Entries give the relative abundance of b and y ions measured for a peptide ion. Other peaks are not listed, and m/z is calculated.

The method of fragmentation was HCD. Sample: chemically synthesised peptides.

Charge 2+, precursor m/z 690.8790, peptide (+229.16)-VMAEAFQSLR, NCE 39
BEGIN PEAKS
175.119	999 [y1]
288.203	150 [y2]
329.239	909 [b1]
375.235	120 [y3]
460.279	380 [b2]
531.316	250 [b3]
650.362	80 [y5]
660.359	559 [b4]
721.399	360 [y6]
731.396	779 [b5]
850.442	150 [y7]
878.464	290 [b6]
921.479	220 [y8]
1006.523	120 [b7]
1052.519	519 [y9]
1093.555	80 [b8]
END PEAKS

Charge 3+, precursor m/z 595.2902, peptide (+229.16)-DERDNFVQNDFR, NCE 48
BEGIN PEAKS
175.119	450 [y1]
315.674	40 [b3^2]
322.187	999 [y2]
345.197	250 [b1]
373.188	130 [b4^2]
430.209	160 [b5^2]
437.214	20 [y3]
474.240	100 [b2]
503.743	90 [b6^2]
551.257	30 [y4]
553.277	70 [b7^2]
617.307	30 [b8^2]
630.341	10 [b3]
674.328	20 [b9^2]
679.316	60 [y5]
720.337	10 [y11^2]
745.368	20 [b4]
778.384	40 [y6]
859.411	10 [b5]
925.453	20 [y7]
1006.479	20 [b6]
1039.496	20 [y8]
END PEAKS

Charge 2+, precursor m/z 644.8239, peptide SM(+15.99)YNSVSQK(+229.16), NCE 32
BEGIN PEAKS
235.075	420 [b2]
376.276	230 [y1]
398.138	110 [b3]
504.334	190 [y2]
512.181	80 [b4]
591.366	999 [y3]
599.213	70 [b5]
690.435	240 [y4]
777.467	330 [y5]
891.510	190 [y6]
1054.573	170 [y7]
END PEAKS

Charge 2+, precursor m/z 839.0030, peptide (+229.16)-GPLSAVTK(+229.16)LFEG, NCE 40
BEGIN PEAKS
287.192	849 [b1]
384.244	160 [b2]
497.328	440 [b3]
584.361	609 [b4]
606.889	999 [b8^2]
655.398	909 [b5]
663.431	480 [b9^2]
736.966	280 [b10^2]
754.466	719 [b6]
801.487	210 [b11^2]
822.492	260 [y5]
855.514	430 [b7]
923.540	370 [y6]
1022.608	130 [y7]
1093.646	100 [y8]
1180.677	200 [y9]
1390.814	100 [y11]
END PEAKS

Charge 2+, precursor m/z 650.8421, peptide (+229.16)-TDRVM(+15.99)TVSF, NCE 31
BEGIN PEAKS
166.086	410 [y1]
253.118	929 [y2]
331.218	90 [b1]
351.211	80 [b4^2]
352.187	50 [y3]
424.729	170 [b5^2]
446.245	689 [b2]
475.252	320 [b6^2]
524.787	819 [b7^2]
568.303	999 [b8^2]
602.346	140 [b3]
701.414	60 [b4]
848.450	40 [b5]
855.439	230 [y7]
949.497	100 [b6]
970.466	80 [y8]
1048.566	120 [b7]
END PEAKS

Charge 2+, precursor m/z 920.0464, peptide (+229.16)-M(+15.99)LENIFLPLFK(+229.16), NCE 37
BEGIN PEAKS
376.276	260 [y1]
377.206	110 [b1]
490.290	30 [b2]
523.344	240 [y2]
619.332	50 [b3]
636.428	40 [y3]
733.481	999 [y4]
993.633	170 [y6]
1106.612	70 [b7]
1220.760	60 [y8]
1349.803	30 [y9]
1462.887	30 [y10]
END PEAKS

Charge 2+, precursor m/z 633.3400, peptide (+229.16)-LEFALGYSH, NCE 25
BEGIN PEAKS
156.077	999 [y1]
243.109	659 [y2]
343.254	40 [b1]
406.172	70 [y3]
463.194	170 [y4]
472.297	70 [b2]
576.278	70 [y5]
619.365	120 [b3]
690.402	190 [b4]
803.486	290 [b5]
860.508	280 [b6]
1023.571	430 [b7]
1110.603	569 [b8]
END PEAKS

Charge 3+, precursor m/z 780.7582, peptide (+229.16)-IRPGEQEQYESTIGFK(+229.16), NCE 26
BEGIN PEAKS
343.254	40 [b1]
347.228	40 [y4^2]
376.276	210 [y1]
391.740	40 [b5^2]
397.752	10 [y5^2]
455.769	10 [b6^2]
499.355	50 [b2]
520.290	120 [b7^2]
523.344	210 [y2]
580.366	999 [y3]
584.320	240 [b8^2]
665.851	220 [b9^2]
693.450	260 [y4]
730.373	509 [b10^2]
773.889	290 [b11^2]
794.497	150 [y5]
824.412	509 [b12^2]
872.933	50 [y13^2]
880.954	440 [b13^2]
909.465	250 [b14^2]
921.460	50 [y14^2]
982.999	70 [b15^2]
999.510	30 [y15^2]
1010.572	100 [y7]
1039.573	30 [b7]
1167.632	40 [b8]
1173.635	40 [y8]
1301.694	20 [y9]
1330.695	30 [b9]
1459.738	20 [b10]
1546.770	20 [b11]
1647.818	20 [b12]
END PEAKS